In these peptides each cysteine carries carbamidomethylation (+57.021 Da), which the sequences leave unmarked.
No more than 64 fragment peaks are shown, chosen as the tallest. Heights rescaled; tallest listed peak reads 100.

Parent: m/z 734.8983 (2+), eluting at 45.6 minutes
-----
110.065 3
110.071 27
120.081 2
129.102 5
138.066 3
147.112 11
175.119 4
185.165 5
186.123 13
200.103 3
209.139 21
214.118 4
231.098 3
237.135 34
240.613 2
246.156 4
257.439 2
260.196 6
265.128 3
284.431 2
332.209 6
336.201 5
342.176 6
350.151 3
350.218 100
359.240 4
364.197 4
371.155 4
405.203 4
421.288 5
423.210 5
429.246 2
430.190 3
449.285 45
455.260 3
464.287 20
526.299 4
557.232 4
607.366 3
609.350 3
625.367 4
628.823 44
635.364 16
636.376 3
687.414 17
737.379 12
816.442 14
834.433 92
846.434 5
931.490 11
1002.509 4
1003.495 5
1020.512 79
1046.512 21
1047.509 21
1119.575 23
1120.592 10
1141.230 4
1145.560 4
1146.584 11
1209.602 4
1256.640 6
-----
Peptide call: IVHVWPGTDGFLK
Estimated probability: 99%
Modifications: none
Bonds covered: 8 of 12
Marked peaks:
350.218  b(3)
834.433  y(8)
1020.512  y(9)
449.285  b(4)
628.823  y(11)²⁺
237.135  int. VH
110.071  Imm-H
1119.575  y(10)
209.139  int. VH-CO
464.287  y(4)
635.364  b(5)
737.379  y(7)
147.112  y(1)
1256.640  y(11)
260.196  y(2)
332.209  b(3)-H2O
336.201  int. VHV
185.165  a(2)
421.288  a(4)
423.210  int. HVW
129.102  y(1)-H2O
1209.602  b(11)
1002.509  y(9)-H2O
371.155  int. PGTD
607.366  a(5)
120.081  Imm-F

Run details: Sample from Homo sapiens. Fragmented by HCD.